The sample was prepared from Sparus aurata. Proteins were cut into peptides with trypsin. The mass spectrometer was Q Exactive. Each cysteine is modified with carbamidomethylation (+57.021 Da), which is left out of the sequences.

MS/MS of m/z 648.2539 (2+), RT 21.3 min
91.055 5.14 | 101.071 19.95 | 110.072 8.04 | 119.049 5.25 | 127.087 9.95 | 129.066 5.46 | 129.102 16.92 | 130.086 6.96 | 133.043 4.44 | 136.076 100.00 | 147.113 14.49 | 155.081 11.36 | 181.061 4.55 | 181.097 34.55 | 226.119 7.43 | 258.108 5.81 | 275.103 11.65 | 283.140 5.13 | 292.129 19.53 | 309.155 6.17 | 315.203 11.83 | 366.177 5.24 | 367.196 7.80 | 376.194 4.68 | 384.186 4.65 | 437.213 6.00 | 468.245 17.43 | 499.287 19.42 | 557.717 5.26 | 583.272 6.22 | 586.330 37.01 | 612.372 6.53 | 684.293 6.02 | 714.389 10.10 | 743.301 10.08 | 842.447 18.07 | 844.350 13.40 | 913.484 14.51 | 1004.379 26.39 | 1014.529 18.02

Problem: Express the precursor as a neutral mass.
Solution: Evaluating 2 × (m/z − 1.00728) gives 1294.493 Da.

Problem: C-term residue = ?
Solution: K = lysine.

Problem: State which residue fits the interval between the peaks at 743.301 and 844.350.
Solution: The distance between the peaks is 101.049, which fits the residue mass of threonine (T), 101.048.

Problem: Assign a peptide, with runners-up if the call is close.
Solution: YQCTCDTGYK (99%)

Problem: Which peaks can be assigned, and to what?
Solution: imm. Y (136.08) | y8+ (1004.38) | imm. Q (101.07) | b2+ (292.13) | y4+ (468.25) | y1-H2O+ (129.10) | y1+ (147.11) | y7+ (844.35) | b2-NH3+ (275.10) | y6+ (743.30) | y3+ (367.20) | y1-NH3+ (130.09) | y5+ (583.27) | y9-H2O++ (557.72) | imm. C(cam) (133.04)
Another precursor seems to contribute: GPQTAQQPLSNR/2 at m/z 648.84, with b2+ (155.08) | b3+ (283.14) | y3+ (376.19) | b4+ (384.19) | y5+ (586.33) | y6+ (714.39) | y7+ (842.45) | y8+ (913.48) | y9+ (1014.53)